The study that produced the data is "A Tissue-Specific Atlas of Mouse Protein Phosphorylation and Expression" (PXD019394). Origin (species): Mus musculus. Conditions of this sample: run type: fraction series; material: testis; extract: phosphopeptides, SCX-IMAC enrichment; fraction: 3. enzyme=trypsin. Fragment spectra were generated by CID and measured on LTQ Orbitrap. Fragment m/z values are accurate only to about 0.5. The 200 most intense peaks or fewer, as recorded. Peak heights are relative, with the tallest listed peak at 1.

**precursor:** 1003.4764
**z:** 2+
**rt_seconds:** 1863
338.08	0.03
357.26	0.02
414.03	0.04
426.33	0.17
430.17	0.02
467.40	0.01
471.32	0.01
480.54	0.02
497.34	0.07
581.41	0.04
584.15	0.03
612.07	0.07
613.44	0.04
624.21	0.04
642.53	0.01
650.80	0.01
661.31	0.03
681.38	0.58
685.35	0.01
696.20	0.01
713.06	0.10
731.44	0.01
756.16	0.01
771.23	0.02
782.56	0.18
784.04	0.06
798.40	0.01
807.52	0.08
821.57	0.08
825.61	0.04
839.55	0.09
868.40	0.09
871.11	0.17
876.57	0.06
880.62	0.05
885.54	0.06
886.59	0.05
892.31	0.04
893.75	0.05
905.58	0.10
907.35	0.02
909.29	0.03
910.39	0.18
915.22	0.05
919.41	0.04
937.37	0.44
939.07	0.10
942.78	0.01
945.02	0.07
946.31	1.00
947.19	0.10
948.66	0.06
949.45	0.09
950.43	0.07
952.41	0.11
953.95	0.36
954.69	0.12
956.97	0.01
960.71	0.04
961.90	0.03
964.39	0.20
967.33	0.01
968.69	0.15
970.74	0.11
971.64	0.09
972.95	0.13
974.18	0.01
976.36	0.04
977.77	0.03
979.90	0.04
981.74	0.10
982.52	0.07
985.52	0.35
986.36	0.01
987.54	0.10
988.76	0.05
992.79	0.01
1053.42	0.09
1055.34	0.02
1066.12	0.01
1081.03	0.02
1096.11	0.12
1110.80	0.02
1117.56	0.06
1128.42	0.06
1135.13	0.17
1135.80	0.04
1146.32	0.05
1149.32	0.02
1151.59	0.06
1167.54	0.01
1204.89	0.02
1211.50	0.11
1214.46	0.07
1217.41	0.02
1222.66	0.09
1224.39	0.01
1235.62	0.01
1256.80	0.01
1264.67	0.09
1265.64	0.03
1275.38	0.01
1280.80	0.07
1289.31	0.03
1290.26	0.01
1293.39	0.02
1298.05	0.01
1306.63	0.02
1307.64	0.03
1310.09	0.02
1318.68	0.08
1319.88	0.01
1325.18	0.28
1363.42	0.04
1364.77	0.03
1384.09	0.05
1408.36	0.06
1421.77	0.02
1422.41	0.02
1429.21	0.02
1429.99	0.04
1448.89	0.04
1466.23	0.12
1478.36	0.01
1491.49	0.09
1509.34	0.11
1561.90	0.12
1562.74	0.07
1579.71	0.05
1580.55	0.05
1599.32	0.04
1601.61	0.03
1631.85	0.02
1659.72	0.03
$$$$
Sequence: [+43.0058]-AGGGAGGGGGAASGPAAGTPSAPGPR
Reliability: 0.90
Precursor error: +1.0 ppm; Share of listed intensity explained: 41%; Bonds covered: 11 of 25; From protein: Y box protein 2 (Ybx2, B2RUF0); Taxon: Mus musculus; Precursor neutral mass: 2004.938 Da; Order taken from the database: G2-G6, G7-A11, G14-A16, A17-G18, P23-R26
Peak identities: y25²⁺ at 946.31 | y7 at 681.38 | y25-H2O²⁺ at 937.37 | b19 at 1325.18 | y11-NH3 at 964.39 | y10 at 910.39 | y8 at 782.56 | b13 at 871.11 | y4 at 426.33 | b16 at 1096.11 | b21 at 1509.34 | b11 at 713.06 | b21-H2O at 1491.49 | y14 at 1222.66 | y13-H2O at 1117.56 | b12 at 784.04 | b22 at 1580.55 | y10-H2O at 892.31 | b10-H2O at 624.21 | b6 at 414.03 | b23-H2O at 1659.72 | y6 at 584.15